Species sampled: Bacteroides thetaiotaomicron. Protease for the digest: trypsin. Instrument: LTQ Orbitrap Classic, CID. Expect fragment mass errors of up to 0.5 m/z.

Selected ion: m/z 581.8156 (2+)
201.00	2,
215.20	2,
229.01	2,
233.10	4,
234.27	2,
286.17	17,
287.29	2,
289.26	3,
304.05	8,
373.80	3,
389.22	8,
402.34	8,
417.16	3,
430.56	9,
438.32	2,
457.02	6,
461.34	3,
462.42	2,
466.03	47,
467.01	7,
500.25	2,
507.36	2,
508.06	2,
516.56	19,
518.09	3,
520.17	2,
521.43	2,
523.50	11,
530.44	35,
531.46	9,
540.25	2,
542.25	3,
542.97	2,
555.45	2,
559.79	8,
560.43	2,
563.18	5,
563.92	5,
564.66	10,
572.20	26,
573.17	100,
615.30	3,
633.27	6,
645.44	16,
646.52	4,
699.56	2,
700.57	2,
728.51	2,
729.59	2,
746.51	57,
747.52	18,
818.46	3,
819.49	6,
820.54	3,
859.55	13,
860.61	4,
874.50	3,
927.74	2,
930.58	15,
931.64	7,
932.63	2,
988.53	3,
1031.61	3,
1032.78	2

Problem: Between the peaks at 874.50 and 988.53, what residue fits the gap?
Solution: A difference of 114.03 is observed; it matches asparagine (N), residue mass 114.04.

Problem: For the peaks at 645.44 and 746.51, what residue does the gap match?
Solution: It works out to 101.07, which fits threonine (T) (residue mass 101.05).

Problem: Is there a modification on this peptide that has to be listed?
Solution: No.

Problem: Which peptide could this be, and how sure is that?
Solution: MTAITDKLNR - confident

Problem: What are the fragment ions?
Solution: y2 at 289.26, y3 at 402.34, y4 at 530.44, y5 at 645.44, y6 at 746.51, y6^2+ at 373.80, y7 at 859.55, y7^2+ at 430.56, y8 at 930.58, y8^2+ at 466.03, y9 at 1031.61, y9^2+ at 516.56, b2 at 233.10, b3 at 304.05, b4 at 417.16, b6 at 633.27, b8 at 874.50, b9 at 988.53, y6-H2O at 728.51, b2-H2O at 215.20, b3-H2O at 286.17, b5-H2O at 500.25, b6-H2O at 615.30, a4 at 389.22, parent-H2O^2+ at 573.17, y4 13C at 531.46, y5 13C at 646.52, y6 13C at 747.52, y7 13C at 860.61, y8 13C at 931.64, y9 13C at 1032.78